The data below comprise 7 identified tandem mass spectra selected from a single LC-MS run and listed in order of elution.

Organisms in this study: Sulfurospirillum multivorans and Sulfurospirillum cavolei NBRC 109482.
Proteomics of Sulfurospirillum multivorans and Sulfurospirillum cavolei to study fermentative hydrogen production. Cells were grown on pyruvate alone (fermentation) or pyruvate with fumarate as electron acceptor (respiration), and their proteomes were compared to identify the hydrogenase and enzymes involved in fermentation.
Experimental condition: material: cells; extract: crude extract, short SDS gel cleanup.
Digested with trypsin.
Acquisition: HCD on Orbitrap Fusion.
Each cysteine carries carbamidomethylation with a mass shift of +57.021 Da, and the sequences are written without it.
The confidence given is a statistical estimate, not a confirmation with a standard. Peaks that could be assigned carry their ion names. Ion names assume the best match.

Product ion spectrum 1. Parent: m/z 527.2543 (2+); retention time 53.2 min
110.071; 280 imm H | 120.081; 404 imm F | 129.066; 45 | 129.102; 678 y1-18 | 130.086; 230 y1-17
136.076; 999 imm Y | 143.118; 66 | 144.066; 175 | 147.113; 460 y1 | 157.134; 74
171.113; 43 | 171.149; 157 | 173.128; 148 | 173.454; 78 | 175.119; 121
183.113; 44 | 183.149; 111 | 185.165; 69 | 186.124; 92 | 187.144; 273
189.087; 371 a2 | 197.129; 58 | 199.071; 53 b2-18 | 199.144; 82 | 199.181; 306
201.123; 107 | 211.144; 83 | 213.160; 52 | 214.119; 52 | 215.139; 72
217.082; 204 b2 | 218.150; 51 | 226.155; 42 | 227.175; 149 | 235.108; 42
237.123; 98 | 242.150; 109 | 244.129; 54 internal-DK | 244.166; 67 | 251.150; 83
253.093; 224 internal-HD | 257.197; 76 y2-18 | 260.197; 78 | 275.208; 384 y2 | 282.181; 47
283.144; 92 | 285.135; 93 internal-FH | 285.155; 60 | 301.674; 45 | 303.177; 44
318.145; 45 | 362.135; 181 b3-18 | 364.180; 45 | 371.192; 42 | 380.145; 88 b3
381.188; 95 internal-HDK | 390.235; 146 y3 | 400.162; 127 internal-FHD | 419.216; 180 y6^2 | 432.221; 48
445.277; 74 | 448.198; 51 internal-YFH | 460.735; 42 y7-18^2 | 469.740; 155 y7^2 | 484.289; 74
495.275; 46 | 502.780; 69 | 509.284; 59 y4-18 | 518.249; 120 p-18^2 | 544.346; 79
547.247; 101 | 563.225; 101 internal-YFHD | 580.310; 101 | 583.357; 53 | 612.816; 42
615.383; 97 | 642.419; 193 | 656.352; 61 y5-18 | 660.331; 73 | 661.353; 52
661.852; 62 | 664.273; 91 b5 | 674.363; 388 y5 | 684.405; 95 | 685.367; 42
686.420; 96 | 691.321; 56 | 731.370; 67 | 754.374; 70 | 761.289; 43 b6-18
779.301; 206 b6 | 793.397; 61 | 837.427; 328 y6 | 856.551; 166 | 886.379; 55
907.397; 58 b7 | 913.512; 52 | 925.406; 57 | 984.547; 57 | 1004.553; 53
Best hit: DTYFHDKK, 99%
Precursor mass error: +1.3 ppm | Cleavages seen: 6 of 7 | Observed mass: 1052.494 Da | Peptide ends: one end was not made by the enzyme

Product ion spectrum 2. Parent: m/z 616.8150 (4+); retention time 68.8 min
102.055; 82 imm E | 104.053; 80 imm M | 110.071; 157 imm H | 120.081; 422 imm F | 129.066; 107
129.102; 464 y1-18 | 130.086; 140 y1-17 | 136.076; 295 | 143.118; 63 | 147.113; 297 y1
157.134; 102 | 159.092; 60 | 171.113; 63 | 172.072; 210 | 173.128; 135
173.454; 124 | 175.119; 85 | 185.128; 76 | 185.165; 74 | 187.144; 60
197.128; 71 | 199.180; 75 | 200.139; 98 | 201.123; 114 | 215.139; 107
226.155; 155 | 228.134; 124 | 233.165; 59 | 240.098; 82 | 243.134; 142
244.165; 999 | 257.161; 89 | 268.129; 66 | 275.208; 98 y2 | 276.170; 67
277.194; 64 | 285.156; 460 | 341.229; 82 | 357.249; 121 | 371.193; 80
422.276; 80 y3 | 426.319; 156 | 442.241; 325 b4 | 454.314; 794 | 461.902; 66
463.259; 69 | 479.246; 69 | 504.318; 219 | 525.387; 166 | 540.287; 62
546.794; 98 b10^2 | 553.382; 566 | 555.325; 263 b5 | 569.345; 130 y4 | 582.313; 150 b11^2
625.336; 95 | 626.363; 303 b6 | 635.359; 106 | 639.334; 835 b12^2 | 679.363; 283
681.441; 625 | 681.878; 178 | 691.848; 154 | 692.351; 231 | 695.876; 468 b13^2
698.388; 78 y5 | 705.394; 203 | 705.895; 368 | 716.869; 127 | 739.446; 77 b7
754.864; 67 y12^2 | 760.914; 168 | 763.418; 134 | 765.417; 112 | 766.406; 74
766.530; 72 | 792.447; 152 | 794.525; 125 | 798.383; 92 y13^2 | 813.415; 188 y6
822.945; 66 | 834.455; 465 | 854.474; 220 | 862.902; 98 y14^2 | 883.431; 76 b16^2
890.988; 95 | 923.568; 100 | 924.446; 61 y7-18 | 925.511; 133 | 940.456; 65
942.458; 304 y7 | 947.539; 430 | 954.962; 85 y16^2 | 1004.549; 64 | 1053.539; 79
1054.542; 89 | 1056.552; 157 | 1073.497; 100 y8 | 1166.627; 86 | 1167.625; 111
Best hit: RDGILALESHANIMEDEFFKK via the M+1 peak, 99%
Cleavages seen: 17 of 20 | Observed mass: 2463.231 Da (M+1 peak)

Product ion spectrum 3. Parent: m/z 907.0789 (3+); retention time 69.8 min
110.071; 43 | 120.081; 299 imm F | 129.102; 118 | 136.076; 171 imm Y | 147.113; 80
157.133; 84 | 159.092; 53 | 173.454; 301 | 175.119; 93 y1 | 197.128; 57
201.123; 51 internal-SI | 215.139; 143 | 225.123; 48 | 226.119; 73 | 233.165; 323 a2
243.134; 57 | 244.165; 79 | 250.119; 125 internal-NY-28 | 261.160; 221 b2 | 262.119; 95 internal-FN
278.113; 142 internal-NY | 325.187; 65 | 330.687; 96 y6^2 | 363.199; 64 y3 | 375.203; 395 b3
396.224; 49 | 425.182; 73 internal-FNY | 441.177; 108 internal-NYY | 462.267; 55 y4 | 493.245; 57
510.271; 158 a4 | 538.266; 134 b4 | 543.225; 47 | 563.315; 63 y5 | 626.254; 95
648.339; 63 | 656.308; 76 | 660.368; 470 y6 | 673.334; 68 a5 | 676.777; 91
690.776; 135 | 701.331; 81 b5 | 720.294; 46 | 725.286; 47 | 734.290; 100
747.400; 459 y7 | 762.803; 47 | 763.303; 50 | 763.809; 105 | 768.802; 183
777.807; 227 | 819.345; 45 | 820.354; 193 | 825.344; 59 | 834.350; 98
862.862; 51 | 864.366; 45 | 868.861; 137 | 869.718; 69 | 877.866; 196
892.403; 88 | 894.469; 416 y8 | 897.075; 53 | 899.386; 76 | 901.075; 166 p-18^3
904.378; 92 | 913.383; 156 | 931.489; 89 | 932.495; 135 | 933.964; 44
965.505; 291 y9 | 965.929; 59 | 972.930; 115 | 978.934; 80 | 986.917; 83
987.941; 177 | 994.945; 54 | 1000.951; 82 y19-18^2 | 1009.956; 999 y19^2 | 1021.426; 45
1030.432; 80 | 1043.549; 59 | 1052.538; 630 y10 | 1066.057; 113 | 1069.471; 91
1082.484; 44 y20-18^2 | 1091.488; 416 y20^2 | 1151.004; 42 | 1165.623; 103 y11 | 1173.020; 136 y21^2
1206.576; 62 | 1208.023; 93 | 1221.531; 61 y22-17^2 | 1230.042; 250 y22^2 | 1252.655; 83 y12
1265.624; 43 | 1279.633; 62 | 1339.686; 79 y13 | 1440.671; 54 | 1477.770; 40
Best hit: LFNYYPTEANESSISAFSPTVSTR plus a calcium ion in place of two protons (+37.947 Da), site not determined, 90%
Observed mass: 2718.215 Da

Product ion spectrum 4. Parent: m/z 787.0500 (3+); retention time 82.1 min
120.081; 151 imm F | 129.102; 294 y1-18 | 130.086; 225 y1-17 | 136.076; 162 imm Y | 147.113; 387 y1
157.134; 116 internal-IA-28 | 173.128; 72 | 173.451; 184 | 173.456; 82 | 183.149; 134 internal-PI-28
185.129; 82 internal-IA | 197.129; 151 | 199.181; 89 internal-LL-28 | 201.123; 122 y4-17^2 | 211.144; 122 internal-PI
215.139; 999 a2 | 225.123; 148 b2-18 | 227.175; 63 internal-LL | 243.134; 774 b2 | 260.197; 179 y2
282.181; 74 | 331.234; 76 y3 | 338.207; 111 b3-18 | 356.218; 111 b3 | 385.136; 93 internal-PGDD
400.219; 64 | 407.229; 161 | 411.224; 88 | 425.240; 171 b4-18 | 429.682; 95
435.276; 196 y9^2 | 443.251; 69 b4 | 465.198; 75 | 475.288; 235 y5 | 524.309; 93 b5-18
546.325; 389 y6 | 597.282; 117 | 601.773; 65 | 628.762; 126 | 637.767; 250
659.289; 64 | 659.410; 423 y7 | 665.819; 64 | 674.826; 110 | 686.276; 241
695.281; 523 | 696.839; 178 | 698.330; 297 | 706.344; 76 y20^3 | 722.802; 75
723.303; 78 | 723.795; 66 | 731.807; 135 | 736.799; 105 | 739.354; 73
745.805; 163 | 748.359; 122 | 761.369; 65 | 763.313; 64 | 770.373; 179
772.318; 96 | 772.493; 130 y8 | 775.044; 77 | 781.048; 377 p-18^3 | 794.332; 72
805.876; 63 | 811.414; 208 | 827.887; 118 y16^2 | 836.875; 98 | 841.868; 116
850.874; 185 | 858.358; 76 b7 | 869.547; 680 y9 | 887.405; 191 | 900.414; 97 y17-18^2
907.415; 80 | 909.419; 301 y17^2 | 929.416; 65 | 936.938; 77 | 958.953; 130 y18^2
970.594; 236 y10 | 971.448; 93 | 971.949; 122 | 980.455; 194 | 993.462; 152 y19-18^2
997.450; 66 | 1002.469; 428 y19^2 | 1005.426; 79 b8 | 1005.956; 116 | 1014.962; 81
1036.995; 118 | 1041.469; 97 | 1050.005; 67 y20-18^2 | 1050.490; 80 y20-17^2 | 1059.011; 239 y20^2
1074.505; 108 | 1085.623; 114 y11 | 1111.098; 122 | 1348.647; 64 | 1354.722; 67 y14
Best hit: ELLSVYDFPGDDTPIIAGSALK with a calcium ion in place of two protons (+37.947 Da) (unlocalised), 90%
Observed mass: 2358.128 Da

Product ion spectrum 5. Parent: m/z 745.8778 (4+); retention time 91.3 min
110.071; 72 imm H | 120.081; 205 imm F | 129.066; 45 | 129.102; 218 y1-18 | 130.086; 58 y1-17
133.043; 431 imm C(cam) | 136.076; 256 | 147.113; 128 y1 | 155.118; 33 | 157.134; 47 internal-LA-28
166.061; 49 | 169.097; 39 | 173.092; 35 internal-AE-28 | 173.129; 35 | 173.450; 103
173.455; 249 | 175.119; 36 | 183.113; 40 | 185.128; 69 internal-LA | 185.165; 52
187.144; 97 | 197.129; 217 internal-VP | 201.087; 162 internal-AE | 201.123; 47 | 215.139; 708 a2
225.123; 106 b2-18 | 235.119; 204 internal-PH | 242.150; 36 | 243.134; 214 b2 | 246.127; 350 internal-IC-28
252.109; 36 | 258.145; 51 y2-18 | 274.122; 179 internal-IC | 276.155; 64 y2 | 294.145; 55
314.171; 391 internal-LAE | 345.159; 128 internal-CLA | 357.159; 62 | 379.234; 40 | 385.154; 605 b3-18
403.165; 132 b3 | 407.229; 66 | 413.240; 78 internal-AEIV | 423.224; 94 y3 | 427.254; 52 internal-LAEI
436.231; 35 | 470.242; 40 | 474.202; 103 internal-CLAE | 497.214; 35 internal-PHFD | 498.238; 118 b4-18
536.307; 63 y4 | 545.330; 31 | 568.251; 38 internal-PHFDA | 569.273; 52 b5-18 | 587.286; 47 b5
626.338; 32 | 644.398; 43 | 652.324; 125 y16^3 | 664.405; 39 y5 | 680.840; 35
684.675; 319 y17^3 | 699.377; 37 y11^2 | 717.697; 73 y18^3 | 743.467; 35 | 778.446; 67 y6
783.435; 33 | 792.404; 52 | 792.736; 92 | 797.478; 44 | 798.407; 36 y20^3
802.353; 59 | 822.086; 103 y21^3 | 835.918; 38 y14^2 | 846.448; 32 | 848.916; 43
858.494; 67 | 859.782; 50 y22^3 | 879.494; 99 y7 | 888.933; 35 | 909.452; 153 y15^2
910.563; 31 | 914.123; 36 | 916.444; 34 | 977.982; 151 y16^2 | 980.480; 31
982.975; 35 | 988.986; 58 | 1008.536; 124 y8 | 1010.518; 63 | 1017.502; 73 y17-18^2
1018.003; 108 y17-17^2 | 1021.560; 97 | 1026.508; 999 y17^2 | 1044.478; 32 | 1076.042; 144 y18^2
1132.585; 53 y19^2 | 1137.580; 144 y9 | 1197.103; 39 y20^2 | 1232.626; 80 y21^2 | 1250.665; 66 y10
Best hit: EICLAEIVPHFDASFLEETNKLFEK via the M+1 peak, 99%
Cleavages seen: 21 of 24 | Observed mass: 2979.482 Da (M+1 peak)

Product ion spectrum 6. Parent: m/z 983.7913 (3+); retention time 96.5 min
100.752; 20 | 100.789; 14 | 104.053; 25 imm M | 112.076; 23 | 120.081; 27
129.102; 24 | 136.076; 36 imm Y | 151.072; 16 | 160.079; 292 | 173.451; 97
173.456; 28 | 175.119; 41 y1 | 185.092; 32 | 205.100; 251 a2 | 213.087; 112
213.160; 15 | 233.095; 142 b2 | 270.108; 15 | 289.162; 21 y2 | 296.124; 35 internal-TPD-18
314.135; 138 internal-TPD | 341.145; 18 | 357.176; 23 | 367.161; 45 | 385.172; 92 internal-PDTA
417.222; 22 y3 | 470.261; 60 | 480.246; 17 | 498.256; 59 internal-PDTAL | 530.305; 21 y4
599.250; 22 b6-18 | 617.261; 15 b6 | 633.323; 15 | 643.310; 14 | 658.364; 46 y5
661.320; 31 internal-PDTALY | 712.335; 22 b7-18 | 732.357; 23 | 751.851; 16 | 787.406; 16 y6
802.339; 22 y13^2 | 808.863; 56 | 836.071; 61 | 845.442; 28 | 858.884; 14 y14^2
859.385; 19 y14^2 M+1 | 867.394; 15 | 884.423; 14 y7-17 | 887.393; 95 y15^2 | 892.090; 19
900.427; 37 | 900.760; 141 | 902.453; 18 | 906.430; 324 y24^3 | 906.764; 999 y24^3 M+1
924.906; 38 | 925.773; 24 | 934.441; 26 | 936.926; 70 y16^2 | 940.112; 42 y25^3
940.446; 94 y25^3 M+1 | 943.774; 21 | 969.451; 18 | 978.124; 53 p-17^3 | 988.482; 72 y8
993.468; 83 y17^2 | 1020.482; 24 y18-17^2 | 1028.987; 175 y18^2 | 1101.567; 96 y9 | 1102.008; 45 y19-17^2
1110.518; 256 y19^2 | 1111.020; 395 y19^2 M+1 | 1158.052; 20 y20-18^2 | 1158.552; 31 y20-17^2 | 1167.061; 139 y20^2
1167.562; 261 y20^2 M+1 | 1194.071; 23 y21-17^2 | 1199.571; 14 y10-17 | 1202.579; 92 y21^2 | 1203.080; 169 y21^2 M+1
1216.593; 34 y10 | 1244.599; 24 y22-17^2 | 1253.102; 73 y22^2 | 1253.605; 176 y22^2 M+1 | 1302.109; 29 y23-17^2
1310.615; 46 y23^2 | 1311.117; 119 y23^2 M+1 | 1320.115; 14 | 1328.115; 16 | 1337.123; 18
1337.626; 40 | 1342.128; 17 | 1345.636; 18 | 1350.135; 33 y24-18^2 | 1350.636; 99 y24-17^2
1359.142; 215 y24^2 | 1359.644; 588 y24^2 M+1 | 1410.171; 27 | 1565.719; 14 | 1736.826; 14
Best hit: MTPDTALYALVGIGYEDLSNEQLQNR, carrying a calcium ion in place of two protons (+37.947 Da) at an undetermined site, 90%
Observed mass: 2948.352 Da

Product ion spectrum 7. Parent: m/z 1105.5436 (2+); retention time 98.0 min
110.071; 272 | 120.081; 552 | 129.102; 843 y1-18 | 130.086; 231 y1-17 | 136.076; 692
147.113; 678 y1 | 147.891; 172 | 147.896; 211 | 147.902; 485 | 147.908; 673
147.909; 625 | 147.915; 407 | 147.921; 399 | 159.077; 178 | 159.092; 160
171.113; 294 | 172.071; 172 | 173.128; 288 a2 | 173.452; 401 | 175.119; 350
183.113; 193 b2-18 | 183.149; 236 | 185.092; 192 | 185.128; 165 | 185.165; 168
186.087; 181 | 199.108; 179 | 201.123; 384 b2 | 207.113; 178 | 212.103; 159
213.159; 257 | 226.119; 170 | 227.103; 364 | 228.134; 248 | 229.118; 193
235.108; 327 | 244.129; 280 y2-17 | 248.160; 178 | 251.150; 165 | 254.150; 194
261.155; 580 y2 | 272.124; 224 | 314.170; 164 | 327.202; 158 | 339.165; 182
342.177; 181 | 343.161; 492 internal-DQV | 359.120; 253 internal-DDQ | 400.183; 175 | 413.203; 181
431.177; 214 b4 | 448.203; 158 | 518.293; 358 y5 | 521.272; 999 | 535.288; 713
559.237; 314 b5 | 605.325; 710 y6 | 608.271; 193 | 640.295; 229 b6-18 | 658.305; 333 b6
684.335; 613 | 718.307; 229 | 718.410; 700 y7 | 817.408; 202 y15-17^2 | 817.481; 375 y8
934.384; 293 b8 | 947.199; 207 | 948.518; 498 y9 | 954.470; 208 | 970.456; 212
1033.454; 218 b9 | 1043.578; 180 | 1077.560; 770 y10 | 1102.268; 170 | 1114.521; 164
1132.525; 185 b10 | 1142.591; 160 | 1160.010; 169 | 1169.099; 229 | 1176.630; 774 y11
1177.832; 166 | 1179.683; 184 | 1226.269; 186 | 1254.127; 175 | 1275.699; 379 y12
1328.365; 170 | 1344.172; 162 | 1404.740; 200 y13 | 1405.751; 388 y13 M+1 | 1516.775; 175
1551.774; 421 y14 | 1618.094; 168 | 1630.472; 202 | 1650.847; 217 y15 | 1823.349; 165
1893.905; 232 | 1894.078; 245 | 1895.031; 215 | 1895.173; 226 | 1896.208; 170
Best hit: VTDDQVM[+15.9949]EVVEMVLSGSINK via the M+1 peak, 99%
Cleavages seen: 15 of 19 | Observed mass: 2209.073 Da (M+1 peak)